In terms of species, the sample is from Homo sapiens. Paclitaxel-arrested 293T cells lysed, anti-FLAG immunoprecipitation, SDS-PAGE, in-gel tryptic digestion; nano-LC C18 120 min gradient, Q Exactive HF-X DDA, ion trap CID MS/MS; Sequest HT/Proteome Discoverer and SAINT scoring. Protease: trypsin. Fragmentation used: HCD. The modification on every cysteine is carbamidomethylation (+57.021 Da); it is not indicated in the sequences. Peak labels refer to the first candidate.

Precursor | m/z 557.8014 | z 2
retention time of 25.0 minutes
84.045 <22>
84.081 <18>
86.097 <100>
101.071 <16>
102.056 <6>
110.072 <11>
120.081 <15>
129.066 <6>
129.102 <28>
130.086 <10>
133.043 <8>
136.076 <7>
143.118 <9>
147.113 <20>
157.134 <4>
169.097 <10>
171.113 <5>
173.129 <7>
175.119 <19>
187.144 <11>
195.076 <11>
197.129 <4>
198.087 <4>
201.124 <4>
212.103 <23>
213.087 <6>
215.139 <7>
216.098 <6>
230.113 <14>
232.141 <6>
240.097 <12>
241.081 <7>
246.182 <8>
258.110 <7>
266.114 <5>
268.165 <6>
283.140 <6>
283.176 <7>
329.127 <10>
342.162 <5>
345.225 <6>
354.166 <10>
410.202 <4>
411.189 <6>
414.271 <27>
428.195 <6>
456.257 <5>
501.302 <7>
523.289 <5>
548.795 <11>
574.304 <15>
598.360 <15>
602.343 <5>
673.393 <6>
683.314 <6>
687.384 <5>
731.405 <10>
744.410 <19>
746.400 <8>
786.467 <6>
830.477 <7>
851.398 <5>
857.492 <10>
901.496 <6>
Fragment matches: y1 +K at 147.113, y2 +V at 246.182, y4 +PA at 414.271, y5 +C at 574.304, y6 +I at 687.384, y7 +G at 744.410, y8 +L at 857.492, b2 +QE at 258.110, y1-H2O at 129.102, y1-NH3 at 130.086, b2-H2O at 240.097, b2-NH3 at 241.081, b3-NH3 at 354.166, b4-H2O at 410.202, b4-NH3 at 411.189, b5-H2O at 523.289, b6-H2O at 683.314, a1 at 101.071, a2 at 230.113, p-H2O^2 at 548.795, internal LG-CO at 143.118, internal PA at 169.097, internal LG at 171.113, internal PAV at 268.165, internal CPA at 329.127, internal GICP at 428.195, immonium E-H2O at 84.045, immonium K-NH3 at 84.081, immonium L/I at 86.097, immonium E at 102.056, immonium C(cam) at 133.043
Suggested sequence: QELGICPAVK, 99%
PTMs: only the fixed ones
Elemental formula: C48H83N13O15S
Monoisotopic mass: 1113.5852 Da
Precursor mass error: +2.7 ppm
Share of listed intensity explained: 63%
Bond coverage: 7 of 9